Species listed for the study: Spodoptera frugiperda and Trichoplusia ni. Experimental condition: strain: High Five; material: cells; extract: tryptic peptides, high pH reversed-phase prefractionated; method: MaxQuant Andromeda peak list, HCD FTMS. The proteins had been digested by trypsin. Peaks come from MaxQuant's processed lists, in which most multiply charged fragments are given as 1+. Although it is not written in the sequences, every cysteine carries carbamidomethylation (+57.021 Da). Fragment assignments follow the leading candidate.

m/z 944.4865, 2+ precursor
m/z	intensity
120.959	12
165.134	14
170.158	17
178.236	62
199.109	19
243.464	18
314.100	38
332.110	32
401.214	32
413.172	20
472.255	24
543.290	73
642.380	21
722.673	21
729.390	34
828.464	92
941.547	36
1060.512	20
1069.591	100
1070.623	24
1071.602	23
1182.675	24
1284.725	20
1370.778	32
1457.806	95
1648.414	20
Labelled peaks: 401.214 (y3+ +PER) | 472.255 (y4+ +A) | 543.290 (y5+ +A) | 729.390 (y7+ +SV) | 828.464 (y8+ +V) | 941.547 (y9+ +I) | 1069.591 (y10+ +Q) | 1182.675 (y11+ +L) | 642.380 (y12++ +T) | 1370.778 (y13+ +S) | 1457.806 (y14+ +S) | 332.110 (b3+ +DDT) | 1060.512 (b10+) | 314.100 (b3-H2O+) | 413.172 (b4-H2O+)
Likeliest peptide: DDTVSSTLQIVSVAAPER
Assignment confidence: 0.99
PTMs: none; Molecular formula: C79H134N22O31; Theoretical neutral mass: 1886.9585 Da; From protein: AP-1 complex subunit gamma (LOC113506679, A0A7E5WWU0); Position in protein: 470-487; Protein's organism: Trichoplusia ni; Measured neutral mass: 1886.958 Da; Residues the ladder does not order: D1-T3, S12-V13, P16-R18